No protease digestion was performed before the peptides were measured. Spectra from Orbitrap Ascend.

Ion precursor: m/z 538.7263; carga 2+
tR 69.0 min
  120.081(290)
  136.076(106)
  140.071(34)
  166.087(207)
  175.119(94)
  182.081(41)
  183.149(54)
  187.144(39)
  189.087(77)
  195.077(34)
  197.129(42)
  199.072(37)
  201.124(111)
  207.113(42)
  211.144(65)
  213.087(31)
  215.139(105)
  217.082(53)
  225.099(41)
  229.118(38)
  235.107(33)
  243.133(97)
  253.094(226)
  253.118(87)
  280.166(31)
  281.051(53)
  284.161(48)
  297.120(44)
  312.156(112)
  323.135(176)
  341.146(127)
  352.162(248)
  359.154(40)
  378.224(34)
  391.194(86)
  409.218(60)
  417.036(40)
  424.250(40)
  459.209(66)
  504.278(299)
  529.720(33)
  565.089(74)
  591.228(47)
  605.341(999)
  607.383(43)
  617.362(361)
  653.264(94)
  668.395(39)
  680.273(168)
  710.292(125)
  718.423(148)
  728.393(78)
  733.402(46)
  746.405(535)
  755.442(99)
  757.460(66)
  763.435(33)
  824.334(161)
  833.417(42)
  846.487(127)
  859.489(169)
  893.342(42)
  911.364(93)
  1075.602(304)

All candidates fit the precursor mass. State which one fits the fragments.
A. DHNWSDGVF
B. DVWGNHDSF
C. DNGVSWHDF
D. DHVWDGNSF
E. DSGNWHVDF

Candidate D.

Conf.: almost certain
Assigned peaks: 166.087 = y1, 253.118 = y2, 253.094 = b2, 352.162 = b3, 653.264 = b5, 710.292 = b6, 824.334 = b7, 911.364 = b8, 235.107 = y2-18, 225.099 = a2, 529.720 = p-18(2+), 120.081 = F immonium
Probable co-eluting peptide: ETQLPVSFR/2 at m/z 538.79, with 175.119 = y1, 359.154 = b3, 409.218 = y3, 605.341 = y5, 718.423 = y6, 846.487 = y7